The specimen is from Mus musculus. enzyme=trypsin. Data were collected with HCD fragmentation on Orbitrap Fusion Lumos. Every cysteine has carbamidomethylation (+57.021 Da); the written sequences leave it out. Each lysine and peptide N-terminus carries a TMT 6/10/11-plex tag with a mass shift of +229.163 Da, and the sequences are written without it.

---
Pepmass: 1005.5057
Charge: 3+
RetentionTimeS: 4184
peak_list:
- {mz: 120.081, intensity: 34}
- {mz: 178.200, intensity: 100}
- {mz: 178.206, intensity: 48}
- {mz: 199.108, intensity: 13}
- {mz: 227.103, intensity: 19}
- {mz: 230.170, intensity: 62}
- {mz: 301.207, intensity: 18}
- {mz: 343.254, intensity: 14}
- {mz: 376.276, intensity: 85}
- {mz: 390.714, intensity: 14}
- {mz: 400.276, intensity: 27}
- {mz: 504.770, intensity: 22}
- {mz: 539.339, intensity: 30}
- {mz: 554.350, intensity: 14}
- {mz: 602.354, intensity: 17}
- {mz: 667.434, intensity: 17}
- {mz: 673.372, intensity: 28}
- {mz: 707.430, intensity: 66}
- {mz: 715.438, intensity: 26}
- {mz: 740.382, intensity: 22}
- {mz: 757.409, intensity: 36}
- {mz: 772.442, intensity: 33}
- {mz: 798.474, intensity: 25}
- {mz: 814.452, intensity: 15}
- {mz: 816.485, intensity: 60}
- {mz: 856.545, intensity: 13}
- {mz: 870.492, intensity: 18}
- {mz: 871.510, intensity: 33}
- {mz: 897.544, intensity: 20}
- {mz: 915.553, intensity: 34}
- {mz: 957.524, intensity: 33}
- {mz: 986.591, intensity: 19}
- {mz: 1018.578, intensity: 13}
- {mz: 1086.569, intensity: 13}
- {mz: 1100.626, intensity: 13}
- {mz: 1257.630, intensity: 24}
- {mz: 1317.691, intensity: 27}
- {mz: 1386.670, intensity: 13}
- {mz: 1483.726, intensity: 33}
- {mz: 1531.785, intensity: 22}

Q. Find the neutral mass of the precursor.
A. Taking the proton mass 1.00728 off the m/z and then multiplying by 3 gives 3013.495 Da.

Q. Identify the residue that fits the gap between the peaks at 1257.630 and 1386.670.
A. The match is glutamate (E): gap 129.040, residue mass 129.043.

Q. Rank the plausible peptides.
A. LVCLTVATDDVDPEGNESIW[Dioxidation]YK
Confidence: high, 90%

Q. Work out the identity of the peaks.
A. 376.276 y1; 230.170 tag ion; 816.485 b5; 757.409 y3; 915.553 b6; 1483.726 y10; 957.524 y5; 539.339 y2; 1317.691 b10; 715.438 b4; 798.474 b5-H2O; 1257.630 y8; 740.382 y3-NH3; 1531.785 b12; 897.544 b6-H2O; 986.591 b7; 227.103 internal PE; 870.492 y4; 602.354 b3; 343.254 b1; 199.108 internal PE-CO; 1386.670 y9; 1086.569 y6

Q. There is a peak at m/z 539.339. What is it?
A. The signal at m/z 539.339 corresponds to y2, namely the last 2 residues (YK), charge 1+.

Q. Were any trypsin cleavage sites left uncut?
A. None were missed.

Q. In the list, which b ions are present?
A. b1, b3, b4, b5, b6, b7, b10 and b12.

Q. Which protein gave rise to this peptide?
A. Dimethylglycine dehydrogenase, mitochondrial (Dmgdh, Q9DBT9), residues 765 to 786.